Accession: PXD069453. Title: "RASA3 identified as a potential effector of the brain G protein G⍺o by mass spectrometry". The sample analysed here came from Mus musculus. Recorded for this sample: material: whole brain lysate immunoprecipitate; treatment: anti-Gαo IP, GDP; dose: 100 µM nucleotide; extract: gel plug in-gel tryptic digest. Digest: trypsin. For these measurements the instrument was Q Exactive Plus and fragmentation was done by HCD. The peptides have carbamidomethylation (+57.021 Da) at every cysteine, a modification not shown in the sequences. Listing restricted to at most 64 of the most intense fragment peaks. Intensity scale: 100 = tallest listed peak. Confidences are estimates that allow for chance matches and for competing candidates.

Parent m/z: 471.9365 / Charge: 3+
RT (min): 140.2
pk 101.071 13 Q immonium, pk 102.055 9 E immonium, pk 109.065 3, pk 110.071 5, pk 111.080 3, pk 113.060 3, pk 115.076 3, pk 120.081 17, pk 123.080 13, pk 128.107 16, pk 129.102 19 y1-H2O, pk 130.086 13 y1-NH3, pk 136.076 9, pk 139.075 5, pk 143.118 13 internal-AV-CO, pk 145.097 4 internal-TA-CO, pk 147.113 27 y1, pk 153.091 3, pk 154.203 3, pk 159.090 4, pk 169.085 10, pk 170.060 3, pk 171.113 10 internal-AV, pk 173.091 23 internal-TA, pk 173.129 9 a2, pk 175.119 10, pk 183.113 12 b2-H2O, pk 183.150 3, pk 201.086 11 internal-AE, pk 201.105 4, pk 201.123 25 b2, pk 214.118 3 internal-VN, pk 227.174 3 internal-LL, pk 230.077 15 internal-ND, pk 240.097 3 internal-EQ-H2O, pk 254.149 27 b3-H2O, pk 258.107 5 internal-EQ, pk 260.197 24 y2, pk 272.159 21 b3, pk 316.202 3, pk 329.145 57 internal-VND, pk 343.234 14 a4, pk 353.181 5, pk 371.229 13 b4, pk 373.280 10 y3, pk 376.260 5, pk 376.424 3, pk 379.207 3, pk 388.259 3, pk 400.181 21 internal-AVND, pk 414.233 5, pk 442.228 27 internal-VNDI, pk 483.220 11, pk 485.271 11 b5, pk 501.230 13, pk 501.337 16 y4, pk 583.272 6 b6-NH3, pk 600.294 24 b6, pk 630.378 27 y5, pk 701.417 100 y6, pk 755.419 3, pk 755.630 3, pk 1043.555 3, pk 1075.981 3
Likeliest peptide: VTAVNDIAEQLLK
Reliability: 0.99
Other possibilities: none
Modified residues: none | Molecular formula: C62H108N16O21 | Precursor mass error: +0.1 ppm | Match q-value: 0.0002 | From protein: Spectrin beta chain (Sptbn2, Q68FG2)